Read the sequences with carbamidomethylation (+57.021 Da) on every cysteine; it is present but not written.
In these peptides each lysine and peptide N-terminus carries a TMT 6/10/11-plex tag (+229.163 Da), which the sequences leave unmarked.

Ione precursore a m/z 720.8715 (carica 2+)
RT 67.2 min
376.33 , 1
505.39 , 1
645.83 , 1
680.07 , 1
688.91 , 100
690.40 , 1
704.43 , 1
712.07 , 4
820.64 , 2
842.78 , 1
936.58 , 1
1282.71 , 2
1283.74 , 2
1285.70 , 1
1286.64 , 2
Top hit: DM(ox)ELSFAVQR, probability 0.60 or something else, probability 0.40
Assignments: 712.07 (parent-18^2)

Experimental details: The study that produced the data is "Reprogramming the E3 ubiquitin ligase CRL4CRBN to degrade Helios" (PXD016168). Taxon: Homo sapiens. Experimental condition: run type: fraction series; strain: Jurkat; material: cells; health: T-cell acute lymphoblastic leukemia cell line; time: 4 hours; tmt channels: vehicle (DMSO) x3, ALV1 1 µM, ALV2 1 µM; fraction: 16. Peptides were generated by digestion with trypsin. Acquisition details: instrument Orbitrap Fusion Lumos, fragmentation CID. Fragment masses are of low resolution, good to about 0.5 m/z.